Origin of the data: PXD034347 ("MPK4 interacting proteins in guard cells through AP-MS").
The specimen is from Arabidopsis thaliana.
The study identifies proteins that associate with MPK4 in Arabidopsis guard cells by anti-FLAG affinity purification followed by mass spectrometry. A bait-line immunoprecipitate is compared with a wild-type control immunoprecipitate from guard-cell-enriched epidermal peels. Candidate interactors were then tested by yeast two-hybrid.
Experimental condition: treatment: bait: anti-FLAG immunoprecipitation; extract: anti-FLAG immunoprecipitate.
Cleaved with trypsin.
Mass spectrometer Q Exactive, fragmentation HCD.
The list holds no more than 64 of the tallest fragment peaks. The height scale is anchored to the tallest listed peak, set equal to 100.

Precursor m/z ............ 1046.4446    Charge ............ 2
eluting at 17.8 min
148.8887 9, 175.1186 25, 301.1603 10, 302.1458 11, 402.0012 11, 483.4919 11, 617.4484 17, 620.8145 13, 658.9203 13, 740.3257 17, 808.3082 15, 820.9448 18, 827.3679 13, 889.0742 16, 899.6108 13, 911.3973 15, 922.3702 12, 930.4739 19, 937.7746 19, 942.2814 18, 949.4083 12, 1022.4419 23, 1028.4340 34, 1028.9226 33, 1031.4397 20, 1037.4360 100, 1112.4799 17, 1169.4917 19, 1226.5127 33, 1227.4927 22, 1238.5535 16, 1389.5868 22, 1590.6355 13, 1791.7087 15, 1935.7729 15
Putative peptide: GSRGGSGGSYGGGGSGGGYGGGSGSR
P(correct): 0.90
Competing matches: n/a
PTMs: none; Calculated monoisotopic mass: 2090.8750 Da; Share of listed intensity explained: 43%; Bonds covered: 10 of 25; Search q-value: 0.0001; Protein's organism: Homo sapiens; Measured neutral mass: 2090.875 Da
Fragment matches:
b13	1037.4360
y16	1226.5127
y1	175.1186
y17	1389.5868
y15	1169.4917
y14	1112.4799
y8	740.3257
y23	1791.7087
y11	911.3973
y20	1590.6355
y3-NH3	302.1458
b3	301.1603